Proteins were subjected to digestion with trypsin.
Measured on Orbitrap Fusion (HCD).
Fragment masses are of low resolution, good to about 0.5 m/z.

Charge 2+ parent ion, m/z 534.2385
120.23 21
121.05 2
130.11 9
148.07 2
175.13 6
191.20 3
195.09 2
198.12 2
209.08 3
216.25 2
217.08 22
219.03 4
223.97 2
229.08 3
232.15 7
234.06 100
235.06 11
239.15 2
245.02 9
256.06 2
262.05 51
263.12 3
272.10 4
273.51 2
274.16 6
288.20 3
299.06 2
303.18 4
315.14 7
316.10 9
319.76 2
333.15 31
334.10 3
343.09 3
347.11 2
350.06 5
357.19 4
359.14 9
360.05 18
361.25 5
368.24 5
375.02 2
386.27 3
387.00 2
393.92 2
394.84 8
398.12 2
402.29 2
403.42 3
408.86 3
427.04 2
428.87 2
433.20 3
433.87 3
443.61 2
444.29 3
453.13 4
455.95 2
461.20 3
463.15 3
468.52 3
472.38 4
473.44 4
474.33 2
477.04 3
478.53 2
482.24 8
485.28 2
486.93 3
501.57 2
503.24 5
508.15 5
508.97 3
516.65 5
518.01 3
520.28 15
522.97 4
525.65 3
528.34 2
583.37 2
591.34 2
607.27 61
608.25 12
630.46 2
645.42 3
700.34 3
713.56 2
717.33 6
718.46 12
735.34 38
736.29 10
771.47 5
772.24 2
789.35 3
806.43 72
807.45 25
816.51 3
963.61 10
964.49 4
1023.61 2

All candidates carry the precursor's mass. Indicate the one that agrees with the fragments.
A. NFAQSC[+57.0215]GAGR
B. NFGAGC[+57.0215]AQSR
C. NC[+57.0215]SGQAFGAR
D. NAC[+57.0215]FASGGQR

Pick A, NFAQSC[+57.0215]GAGR.

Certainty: 99%
Peaks accounted for: 175.13 (y1); 232.15 (y2); 303.18 (y3); 520.28 (y5); 607.27 (y6); 735.34 (y7); 806.43 (y8); 262.05 (b2); 333.15 (b3); 461.20 (b4); 503.24 (y5-NH3); 717.33 (y7-H2O); 359.14 (y7-H2O^2+); 789.35 (y8-NH3); 245.02 (b2-NH3); 315.14 (b3-H2O); 316.10 (b3-NH3); 444.29 (b4-NH3); 234.06 (a2); 433.20 (a4); 120.23 (imm. F); 608.25 (y6 iso1); 736.29 (y7 iso1); 807.45 (y8 iso1)